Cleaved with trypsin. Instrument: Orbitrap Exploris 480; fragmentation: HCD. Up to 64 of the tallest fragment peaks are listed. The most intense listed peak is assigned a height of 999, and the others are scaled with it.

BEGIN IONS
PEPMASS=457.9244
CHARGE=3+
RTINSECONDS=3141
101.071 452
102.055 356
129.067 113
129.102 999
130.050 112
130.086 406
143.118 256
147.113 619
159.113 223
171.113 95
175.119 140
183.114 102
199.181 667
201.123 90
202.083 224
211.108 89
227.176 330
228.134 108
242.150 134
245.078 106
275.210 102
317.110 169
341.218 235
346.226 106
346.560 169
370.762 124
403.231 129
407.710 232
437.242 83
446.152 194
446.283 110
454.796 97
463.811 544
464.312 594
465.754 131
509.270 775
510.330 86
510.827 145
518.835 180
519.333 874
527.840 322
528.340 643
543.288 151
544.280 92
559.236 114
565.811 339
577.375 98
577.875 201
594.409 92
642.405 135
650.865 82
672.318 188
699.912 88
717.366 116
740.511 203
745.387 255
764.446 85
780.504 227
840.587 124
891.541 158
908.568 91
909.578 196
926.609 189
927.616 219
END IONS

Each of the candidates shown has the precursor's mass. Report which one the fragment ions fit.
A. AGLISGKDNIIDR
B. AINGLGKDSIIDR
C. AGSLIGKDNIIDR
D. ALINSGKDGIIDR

AGLISGKDNIIDR, candidate A.

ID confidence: high
Fragment ions:
y1: 175.119
y3: 403.231
y6: 745.387
y7 2+: 437.242
y8 2+: 465.754
y9 2+: 509.270
y10 2+: 565.811
y12 2+: 650.865
b2: 129.067
b3: 242.150
a2: 101.071